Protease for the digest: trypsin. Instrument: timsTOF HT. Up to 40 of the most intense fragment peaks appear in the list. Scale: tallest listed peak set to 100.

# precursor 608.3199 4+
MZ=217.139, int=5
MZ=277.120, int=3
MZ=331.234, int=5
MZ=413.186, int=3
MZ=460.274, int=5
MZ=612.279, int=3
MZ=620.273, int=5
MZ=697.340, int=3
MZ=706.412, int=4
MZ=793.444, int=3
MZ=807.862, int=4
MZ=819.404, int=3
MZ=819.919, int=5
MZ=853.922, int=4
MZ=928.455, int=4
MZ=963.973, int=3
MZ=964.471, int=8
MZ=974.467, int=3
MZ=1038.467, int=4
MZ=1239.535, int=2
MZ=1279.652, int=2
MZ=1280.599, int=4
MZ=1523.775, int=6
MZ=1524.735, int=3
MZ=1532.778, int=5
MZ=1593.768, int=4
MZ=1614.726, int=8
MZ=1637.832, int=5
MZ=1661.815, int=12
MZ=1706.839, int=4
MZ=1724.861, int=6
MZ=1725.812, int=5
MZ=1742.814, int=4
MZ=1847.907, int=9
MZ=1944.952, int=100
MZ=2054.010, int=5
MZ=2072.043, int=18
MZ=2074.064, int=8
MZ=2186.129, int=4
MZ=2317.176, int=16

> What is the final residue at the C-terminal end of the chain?
Lysine, written K.

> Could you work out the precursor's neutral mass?
M = (m/z − 1.00728) × 4 = 2429.250 Da.

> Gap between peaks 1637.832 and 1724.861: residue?
The interval measures 87.029 and matches serine (S), residue mass 87.032.

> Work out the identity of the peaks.
331.234 -> y3 +LAK, 460.274 -> y4 +E, 706.412 -> y6 +VF, 793.444 -> y7 +S, 1532.778 -> y14, 1661.815 -> y15 +E, 1847.907 -> y16 +W, 1944.952 -> y17 +P, 2186.129 -> y19 +LK, 2317.176 -> y20 +M, 1523.775 -> b13, 1637.832 -> b14 +N, 819.404 -> b14++, 1724.861 -> b15 +S, 963.973 -> y17-H2O++, 964.471 -> y17-NH3++, 1706.839 -> b15-H2O, 853.922 -> b15-H2O++, 217.139 -> a2, 277.120 -> int. FE, 413.186 -> int. PWE

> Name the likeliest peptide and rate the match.
1. IMLKPWEERPGGENSVFELAK | firm

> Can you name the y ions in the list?
y3, y4, y6, y7, y14, y15, y16, y17, y19 and y20.

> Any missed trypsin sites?
No missed sites.